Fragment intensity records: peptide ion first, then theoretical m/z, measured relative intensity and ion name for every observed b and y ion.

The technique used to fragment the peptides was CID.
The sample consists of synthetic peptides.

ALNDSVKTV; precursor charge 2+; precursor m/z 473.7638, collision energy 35
185.128 31 b2
219.134 48 y2
267.168 1 y5^2+
299.171 13 b3
347.229 36 y3
364.701 5 b7^2+
381.703 31 y7^2+
414.198 21 b4
415.224 28 b8^2+
438.245 26 y8^2+
446.297 35 y4
501.230 13 b5
533.329 31 y5
600.299 33 b6
648.356 31 y6
728.394 32 b7
762.399 100 y7
829.441 19 b8
875.483 1 y8

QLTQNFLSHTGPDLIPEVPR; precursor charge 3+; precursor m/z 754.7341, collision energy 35
242.150 1 b2
272.172 1 y2
299.171 6 y5^2+
343.198 1 b3
355.713 1 y6^2+
371.240 6 y3
412.255 1 y7^2+
471.256 1 b4
500.283 1 y4
518.295 8 y9^2+
535.275 1 b9^2+
546.806 1 y10^2+
585.299 1 b5
585.799 1 b10^2+
597.330 100 y11^2+
597.336 100 y5
614.309 2 b11^2+
662.836 3 b12^2+
665.859 4 y12^2+
709.375 11 y13^2+
710.420 15 y6
720.349 5 b13^2+
732.367 4 b6
765.917 5 y14^2+
776.891 14 b14^2+
823.504 7 y7
833.433 30 b15^2+
839.452 7 y15^2+
845.452 1 b7
881.960 1 b16^2+
896.473 12 y16^2+
932.484 4 b8
938.531 6 y8
946.481 3 b17^2+
960.502 6 y17^2+
996.015 2 b18^2+
1011.026 31 y18^2+
1035.583 8 y9
1044.542 1 b19^2+
1067.568 2 y19^2+
1069.542 1 b9
1092.605 6 y10
1170.590 1 b10
1193.652 3 y11
1227.612 2 b11
1324.664 1 b12
1330.711 1 y12
1417.743 1 y13
1439.691 1 b13
1530.828 1 y14
1665.859 1 b15

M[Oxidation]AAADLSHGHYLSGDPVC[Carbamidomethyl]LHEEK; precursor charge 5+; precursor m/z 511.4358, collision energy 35
147.113 1 y1
203.103 1 y3^2+
219.080 10 b2
219.118 10 y5^3+
271.632 2 y4^2+
272.462 1 y6^3+
276.155 16 y2
290.117 4 b3
305.485 1 y7^3+
328.174 2 y5^2+
337.836 22 y8^3+
361.154 3 b4
376.178 2 y9^3+
390.838 4 b11^3+
395.185 1 y10^3+
405.198 6 y3
407.182 16 b8^2+
408.189 17 y6^2+
424.196 7 y11^3+
428.533 32 b12^3+
435.692 2 b9^2+
457.543 16 b13^3+
457.724 16 y7^2+
461.891 8 y12^3+
476.181 15 b5
504.222 30 b10^2+
506.250 49 y8^2+
514.893 2 b15^3+
516.245 3 y13^3+
542.257 10 y4
547.244 11 b16^3+
561.931 2 y14^3+
563.763 8 y9^2+
580.267 13 b17^3+
580.939 8 y15^3+
585.753 25 b11^2+
592.274 8 y10^2+
626.625 13 y16^3+
633.610 5 b18^3+
635.790 100 y11^2+
642.296 4 b12^2+
655.341 10 y5
655.635 10 y17^3+
671.305 2 b19^3+
685.812 1 b13^2+
692.332 11 y12^2+
693.330 10 y18^3+
714.322 1 b14^2+
731.672 8 y19^3+
755.352 6 y20^3+
760.005 1 b21^3+
771.836 22 b15^2+
773.864 2 y13^2+
813.356 2 b8
815.372 21 y6
820.362 6 b16^2+
842.393 1 y14^2+
870.377 2 b9
870.904 1 y15^2+
914.440 1 y7
1007.436 1 b10
1011.493 1 y8
1126.520 1 y9
1170.500 1 b11
1183.541 1 y10
1270.573 1 y11

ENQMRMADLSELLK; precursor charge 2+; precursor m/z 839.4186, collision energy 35
244.093 1 b2
260.197 6 y2
372.151 1 b3
373.281 10 y3
409.237 1 y7^2+
431.189 1 b7^2+
488.702 3 b8^2+
502.324 4 y4
503.192 1 b4
510.276 1 y9^2+
545.244 8 b9^2+
588.326 6 y10^2+
588.760 6 b10^2+
589.356 12 y5
653.282 19 b11^2+
653.846 19 y11^2+
659.293 7 b5
702.440 84 y6
709.824 12 b12^2+
717.876 4 y12^2+
766.366 6 b13^2+
774.897 27 y13^2+
790.333 4 b6
817.467 16 y7
861.371 11 b7
888.504 6 y8
976.398 100 b8
1019.544 10 y9
1089.482 21 b9
1175.645 5 y10
1176.514 10 b10
1305.556 36 b11
1306.686 12 y11
1418.640 34 b12
1434.744 1 y12
1531.724 34 b13
1548.787 1 y13

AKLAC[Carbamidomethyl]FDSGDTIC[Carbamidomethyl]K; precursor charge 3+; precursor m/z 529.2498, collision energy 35
147.113 1 y1
157.115 1 b3^2+
200.139 28 b2
261.141 12 y4^2+
272.649 5 b5^2+
307.143 31 y2
313.223 10 b3
318.655 7 y5^2+
346.183 12 b6^2+
347.165 9 y6^2+
384.261 46 b4
390.681 40 y7^2+
403.697 42 b7^2+
420.228 53 y3
447.213 67 b8^2+
448.195 20 y8^2+
475.724 14 b9^2+
521.275 80 y4
521.729 80 y9^2+
544.291 47 b5
583.761 36 b11^2+
601.744 37 y10^2+
636.302 49 y5
637.263 25 y11^2+
640.303 8 b12^2+
691.360 23 b6
693.324 100 y6
693.805 100 y12^2+
720.318 45 b13^2+
757.853 1 y13^2+
780.356 65 y7
806.387 40 b7
893.419 12 b8
895.383 17 y8
950.440 4 b9
1042.451 2 y9
1065.467 2 b10
1166.515 1 b11
1202.482 1 y10
1279.599 1 b12

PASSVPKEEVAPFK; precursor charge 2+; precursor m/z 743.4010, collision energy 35
256.129 8 b3
294.181 2 y2
334.192 1 b7^2+
343.161 5 b4
391.234 22 y3
398.714 1 b8^2+
410.216 1 y7^2+
442.230 9 b5
462.271 8 y4
463.235 2 b9^2+
474.263 1 y8^2+
539.282 1 b6
548.288 1 b11^2+
561.340 7 y5
572.324 1 y10^2+
596.814 1 b12^2+
667.377 1 b7
670.348 1 b13^2+
690.382 5 y6
796.420 2 b8
819.425 5 y7
925.463 6 b9
947.520 3 y8
1024.531 7 b10
1044.572 100 y9
1095.568 29 b11
1143.641 6 y10
1192.621 1 b12
1230.673 4 y11
1317.705 5 y12
1339.689 3 b13
1388.742 1 y13